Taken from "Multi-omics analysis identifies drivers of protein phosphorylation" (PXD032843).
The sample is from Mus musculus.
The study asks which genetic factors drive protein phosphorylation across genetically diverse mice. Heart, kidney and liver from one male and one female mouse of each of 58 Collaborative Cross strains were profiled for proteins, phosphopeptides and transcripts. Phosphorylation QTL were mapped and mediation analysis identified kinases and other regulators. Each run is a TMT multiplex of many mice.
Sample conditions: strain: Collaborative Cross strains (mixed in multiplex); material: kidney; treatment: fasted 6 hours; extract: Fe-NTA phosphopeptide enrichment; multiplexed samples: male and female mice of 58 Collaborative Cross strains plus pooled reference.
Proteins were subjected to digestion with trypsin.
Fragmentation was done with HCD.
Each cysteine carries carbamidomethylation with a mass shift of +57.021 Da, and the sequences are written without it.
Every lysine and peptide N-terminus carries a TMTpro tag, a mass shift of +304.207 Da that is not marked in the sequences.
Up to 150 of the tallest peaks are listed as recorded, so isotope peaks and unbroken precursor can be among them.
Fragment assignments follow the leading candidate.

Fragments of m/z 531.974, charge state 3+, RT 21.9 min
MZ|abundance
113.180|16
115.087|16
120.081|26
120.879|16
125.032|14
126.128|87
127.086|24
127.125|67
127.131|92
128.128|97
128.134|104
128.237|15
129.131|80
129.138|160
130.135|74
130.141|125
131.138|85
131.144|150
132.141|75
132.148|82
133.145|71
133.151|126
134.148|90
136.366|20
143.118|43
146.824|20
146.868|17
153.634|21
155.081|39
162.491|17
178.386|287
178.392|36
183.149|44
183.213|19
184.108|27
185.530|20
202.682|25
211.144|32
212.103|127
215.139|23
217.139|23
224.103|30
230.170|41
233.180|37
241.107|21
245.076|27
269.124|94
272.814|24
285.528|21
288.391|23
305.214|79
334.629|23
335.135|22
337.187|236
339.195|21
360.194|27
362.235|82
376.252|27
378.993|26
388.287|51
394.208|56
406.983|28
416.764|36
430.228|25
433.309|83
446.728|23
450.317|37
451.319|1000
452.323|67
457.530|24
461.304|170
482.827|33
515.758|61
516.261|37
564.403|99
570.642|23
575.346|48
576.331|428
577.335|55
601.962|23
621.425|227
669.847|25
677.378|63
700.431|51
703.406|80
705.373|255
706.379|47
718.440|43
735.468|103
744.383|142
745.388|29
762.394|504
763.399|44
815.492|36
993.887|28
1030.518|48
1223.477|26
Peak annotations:
451.319 → y1 +K
564.403 → y2 +L
621.425 → y3 +G
735.468 → y4 +N
416.764 → y5^2 +P
362.235 → b1 +G
461.304 → b2 +V
576.331 → b3 +D
705.373 → b4 +E
762.394 → b5 +G
1030.518 → b8 +PNG
718.440 → y4-NH3
815.492 → y5-NH3
744.383 → b5-H2O
433.309 → a2
677.378 → a4
127.086 → int(GP-CO)
155.081 → int(GP)
184.108 → int(PN-CO)
212.103 → int(PN)
245.076 → int(DE)
269.124 → int(GPN)
305.214 → tag ion
126.128 → reporter ion
127.125 → reporter ion
127.131 → reporter ion
128.128 → reporter ion
128.134 → reporter ion
129.131 → reporter ion
129.138 → reporter ion
130.135 → reporter ion
130.141 → reporter ion
131.138 → reporter ion
131.144 → reporter ion
132.141 → reporter ion
132.148 → reporter ion
133.145 → reporter ion
133.151 → reporter ion
134.148 → reporter ion
452.323 → y1+i
577.335 → b3+i
706.379 → b4+i
745.388 → b5-H2O+i
763.399 → b5+i
Candidates, best first:
- GVDEGPNGLK (confidence 0.99)
Monoisotopic mass: 1592.9019 Da
Intensity explained: 73%
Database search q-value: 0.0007
Protein: Glycerol-3-phosphate dehydrogenase [NAD(+)], cytoplasmic (Gpd1, P13707)
Residues: 121-130
Species: Mus musculus